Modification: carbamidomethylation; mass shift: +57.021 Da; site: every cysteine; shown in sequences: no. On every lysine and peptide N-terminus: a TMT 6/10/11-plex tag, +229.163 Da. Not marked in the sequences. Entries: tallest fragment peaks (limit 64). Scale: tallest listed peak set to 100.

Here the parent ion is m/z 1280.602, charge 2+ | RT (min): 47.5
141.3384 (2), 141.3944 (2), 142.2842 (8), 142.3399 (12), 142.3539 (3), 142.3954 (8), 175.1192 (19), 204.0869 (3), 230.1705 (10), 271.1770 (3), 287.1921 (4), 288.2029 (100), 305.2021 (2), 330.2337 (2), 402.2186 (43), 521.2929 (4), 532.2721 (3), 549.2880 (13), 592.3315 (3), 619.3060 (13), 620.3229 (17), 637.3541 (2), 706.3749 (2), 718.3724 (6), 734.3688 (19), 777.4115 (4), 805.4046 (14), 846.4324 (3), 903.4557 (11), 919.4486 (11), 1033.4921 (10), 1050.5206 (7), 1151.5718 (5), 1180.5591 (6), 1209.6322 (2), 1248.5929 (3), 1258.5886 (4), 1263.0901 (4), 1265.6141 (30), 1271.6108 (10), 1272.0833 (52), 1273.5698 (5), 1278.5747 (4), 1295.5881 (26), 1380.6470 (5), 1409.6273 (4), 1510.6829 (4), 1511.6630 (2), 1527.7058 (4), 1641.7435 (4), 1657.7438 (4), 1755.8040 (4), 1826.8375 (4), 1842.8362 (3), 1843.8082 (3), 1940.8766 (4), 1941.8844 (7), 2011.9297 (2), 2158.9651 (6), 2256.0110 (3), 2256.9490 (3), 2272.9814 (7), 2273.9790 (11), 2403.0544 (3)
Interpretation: GDFANANNFDNTFGQVSEDLR
P(correct): 99%
Mods: only the fixed ones
Formula: C107[13C]4H163N30[15N]O39
Bonds covered: 19 of 20
Protein match: Fibrinogen alpha chain (Fga, P06399)
Location: 116-136
Neutral mass: 2559.189 Da
Fragment ions: 175.1192 (y1), 288.2029 (y2), 532.2721 (y4), 619.3060 (y5), 718.3724 (y6), 846.4324 (y7), 903.4557 (y8), 1050.5206 (y9), 1151.5718 (y10), 1265.6141 (y11), 1380.6470 (y12), 1527.7058 (y13), 1641.7435 (y14), 1755.8040 (y15), 1826.8375 (y16), 1940.8766 (y17), 2011.9297 (y18), 2158.9651 (y19), 287.1921 (b1), 402.2186 (b2), 549.2880 (b3), 620.3229 (b4), 734.3688 (b5), 805.4046 (b6), 919.4486 (b7), 1033.4921 (b8), 1180.5591 (b9), 1295.5881 (b10), 1409.6273 (b11), 1510.6829 (b12), 1657.7438 (b13), 1842.8362 (b15), 1941.8844 (b16), 2272.9814 (b19), 271.1770 (y2-NH3), 1248.5929 (y11-NH3), 1278.5747 (b10-NH3), 521.2929 (a3), 592.3315 (a4), 706.3749 (a5), 777.4115 (a6), 1271.6108 (precursor-H2O++), 1272.0833 (precursor-NH3++), 230.1705 (cleaved tag), 2273.9790 (b19 13C)

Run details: Source species: Rattus norvegicus. Recorded for this sample: material: adenohypophysis; multiplexed conditions: negative control and GnRH (gonadorelin) treated. The protease here was trypsin. Tandem mass spectra were obtained on Q Exactive HF by means of HCD fragmentation.